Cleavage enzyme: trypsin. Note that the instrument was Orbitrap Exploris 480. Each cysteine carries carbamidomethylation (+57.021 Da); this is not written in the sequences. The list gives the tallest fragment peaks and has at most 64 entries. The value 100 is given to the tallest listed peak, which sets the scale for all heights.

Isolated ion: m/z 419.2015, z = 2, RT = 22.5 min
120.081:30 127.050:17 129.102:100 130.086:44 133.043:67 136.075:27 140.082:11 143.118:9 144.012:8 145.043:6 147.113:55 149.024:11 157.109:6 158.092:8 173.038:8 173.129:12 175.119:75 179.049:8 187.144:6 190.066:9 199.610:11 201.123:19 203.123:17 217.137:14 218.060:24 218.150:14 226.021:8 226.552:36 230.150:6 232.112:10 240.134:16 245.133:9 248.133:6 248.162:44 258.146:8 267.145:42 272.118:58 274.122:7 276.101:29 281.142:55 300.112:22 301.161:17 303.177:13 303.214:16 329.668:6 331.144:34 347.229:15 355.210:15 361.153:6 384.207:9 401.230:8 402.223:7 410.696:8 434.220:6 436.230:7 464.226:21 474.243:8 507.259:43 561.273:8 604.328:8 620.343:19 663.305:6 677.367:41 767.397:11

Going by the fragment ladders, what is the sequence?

The precursor ion at m/z 419.2015 carries charge 2+, so its neutral mass is 836.388 Da.

The y ladder begins at 19.018 (water plus a proton) and is read from the C-terminus:
y1 147.113: +128.095 = K
y2 248.162: +101.049 = T
y3 347.229: +99.067 = V
y4 507.259: +160.030 = C(+57.02)
y5 620.343: +113.084 = L/I
y6 677.367: +57.024 = G
Whole peptide (MH+) minus the last y ion: 160.03 = C(+57.02)

b ions, from the N-terminus, starting at a proton (1.007):
b2 218.060: +217.053 = a mass that would fit C(+57.02) + G
b3 331.144: +113.084 = L/I

For the matched peptide, CGLCVTK, the calculated mass is 836.388 Da. Note that the steps do not separate L from I.

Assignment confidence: 0.99
Peak identities:
ion	m/z
y1-H2O	129.102
y1-NH3	130.086
a1	133.043
y1	147.113
a2	190.066
b2	218.060
y2-H2O	230.150
y2	248.162
b3	331.144
y3	347.229
internal CVT	361.153
y4	507.259
y5	620.343
y6	677.367